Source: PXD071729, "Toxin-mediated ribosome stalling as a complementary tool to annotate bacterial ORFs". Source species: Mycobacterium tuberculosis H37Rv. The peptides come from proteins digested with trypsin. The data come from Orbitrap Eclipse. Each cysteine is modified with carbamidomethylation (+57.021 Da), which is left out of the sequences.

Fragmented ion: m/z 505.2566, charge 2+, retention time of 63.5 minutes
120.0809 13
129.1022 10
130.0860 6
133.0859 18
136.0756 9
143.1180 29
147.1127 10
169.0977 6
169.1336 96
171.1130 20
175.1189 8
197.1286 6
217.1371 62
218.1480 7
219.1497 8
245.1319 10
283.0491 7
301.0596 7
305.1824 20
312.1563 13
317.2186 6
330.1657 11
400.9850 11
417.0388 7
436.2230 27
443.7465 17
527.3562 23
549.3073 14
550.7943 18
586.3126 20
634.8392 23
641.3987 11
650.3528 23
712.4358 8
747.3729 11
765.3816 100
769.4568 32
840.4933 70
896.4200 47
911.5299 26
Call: LMDTIMSAK
Confidence in the match: 0.99
Precursor mass error: +0.3 ppm
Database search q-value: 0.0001
From protein: Methionine synthase (metH, O33259)
Protein positions: 851-859
Labelled peaks: y1-H2O (129.1022), y1-NH3 (130.0860), y1 (147.1127), a2 (217.1371), y2 (218.1480), b2 (245.1319), y3 (305.1824), int(DTI-H2O) (312.1563), int(DTI) (330.1657), y4 (436.2230), y5 (549.3073), y6 (650.3528), y7-H2O (747.3729), y7 (765.3816), y8 (896.4200)